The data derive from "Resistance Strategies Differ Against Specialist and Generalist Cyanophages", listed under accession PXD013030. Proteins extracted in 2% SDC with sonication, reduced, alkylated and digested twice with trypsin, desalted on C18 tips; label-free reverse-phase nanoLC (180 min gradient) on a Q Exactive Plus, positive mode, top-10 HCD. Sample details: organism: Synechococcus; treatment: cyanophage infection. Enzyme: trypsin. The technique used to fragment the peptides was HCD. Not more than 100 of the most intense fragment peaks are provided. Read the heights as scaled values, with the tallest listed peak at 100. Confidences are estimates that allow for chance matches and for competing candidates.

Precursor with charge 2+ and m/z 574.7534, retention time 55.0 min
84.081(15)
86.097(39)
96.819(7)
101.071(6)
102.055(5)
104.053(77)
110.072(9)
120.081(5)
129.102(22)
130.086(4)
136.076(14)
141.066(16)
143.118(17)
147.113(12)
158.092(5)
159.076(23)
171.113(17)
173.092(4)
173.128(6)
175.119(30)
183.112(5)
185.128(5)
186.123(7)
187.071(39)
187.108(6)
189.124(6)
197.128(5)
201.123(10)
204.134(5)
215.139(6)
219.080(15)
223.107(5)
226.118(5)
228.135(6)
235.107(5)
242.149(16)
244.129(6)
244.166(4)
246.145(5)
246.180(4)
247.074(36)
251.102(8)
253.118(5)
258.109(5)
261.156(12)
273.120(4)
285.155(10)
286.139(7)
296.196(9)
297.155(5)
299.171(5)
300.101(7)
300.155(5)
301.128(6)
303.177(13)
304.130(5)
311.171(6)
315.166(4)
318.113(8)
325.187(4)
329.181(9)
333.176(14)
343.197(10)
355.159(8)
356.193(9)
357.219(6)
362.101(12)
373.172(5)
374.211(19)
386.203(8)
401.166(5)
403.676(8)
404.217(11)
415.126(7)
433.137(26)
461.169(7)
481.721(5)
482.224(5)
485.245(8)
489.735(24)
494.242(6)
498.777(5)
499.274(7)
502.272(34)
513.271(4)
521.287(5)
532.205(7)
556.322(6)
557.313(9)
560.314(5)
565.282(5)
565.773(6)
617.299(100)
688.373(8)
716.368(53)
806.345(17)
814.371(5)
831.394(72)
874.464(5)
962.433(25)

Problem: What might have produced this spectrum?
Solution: ADMDVDQAQR
Match probability: 99%
Other candidates: none close

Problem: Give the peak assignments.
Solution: 101.07: immonium Q, 104.05: immonium M, 158.09: y(1)-NH3, 159.08: a(2), 175.12: y(1), 187.07: b(2), 219.08: internal DM-CO, 247.07: internal DM, 300.10: b(3)-H2O, 303.18: y(2), 318.11: b(3), 362.10: internal DMD, 374.21: y(3), 415.13: b(4)-H2O, 433.14: b(4), 461.17: internal DMDV, 481.72: y(8)++, 482.22: y(8)++ iso1, 485.25: y(4)-NH3, 502.27: y(4), 532.21: b(5), 617.30: y(5), 716.37: y(6), 814.37: y(7)-NH3, 831.39: y(7), 962.43: y(8)

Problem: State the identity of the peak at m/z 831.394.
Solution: The ion y(7) accounts for m/z 831.394: the last 7 residues (DVDQAQR), charge 1+.

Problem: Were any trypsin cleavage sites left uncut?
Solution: None present.